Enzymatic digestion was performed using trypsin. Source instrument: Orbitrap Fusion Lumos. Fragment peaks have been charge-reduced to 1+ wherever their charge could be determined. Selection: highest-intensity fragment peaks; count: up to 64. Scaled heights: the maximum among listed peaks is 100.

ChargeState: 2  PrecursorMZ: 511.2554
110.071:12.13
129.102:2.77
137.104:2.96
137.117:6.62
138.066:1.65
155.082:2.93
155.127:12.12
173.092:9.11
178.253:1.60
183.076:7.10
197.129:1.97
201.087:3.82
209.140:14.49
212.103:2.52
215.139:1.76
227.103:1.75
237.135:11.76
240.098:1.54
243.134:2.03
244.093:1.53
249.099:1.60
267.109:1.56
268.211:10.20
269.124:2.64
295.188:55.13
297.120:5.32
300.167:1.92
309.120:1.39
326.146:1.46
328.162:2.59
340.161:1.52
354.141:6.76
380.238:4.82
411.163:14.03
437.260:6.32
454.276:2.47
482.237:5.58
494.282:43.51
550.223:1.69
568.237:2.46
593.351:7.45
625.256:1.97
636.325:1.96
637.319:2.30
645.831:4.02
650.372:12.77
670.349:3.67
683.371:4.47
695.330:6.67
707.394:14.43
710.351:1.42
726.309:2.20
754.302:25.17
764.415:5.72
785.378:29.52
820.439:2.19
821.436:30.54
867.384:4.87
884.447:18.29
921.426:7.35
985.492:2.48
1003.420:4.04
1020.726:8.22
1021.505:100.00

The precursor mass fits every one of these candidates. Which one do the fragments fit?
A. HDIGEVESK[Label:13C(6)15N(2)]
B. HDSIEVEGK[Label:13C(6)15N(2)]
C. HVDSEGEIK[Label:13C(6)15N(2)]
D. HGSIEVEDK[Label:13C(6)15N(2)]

The answer is HVDSEGEIK[Label:13C(6)15N(2)], option C. Matched b and y ions: 4 for A, 3 for B, 11 for C and 3 for D.

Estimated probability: 99%
Assigned peaks: 1021.51 = parent; 785.38 = y7; 754.30 = b7; 884.45 = y8; 209.14 = a2; 110.07 = Imm-H; 155.13 = y1; 237.14 = b2; 268.21 = y2; 137.12 = y1-H2O; 867.38 = b8; 670.35 = y6; 454.28 = y4; 568.24 = b5; 726.31 = a7; 625.26 = b6; 550.22 = b5-H2O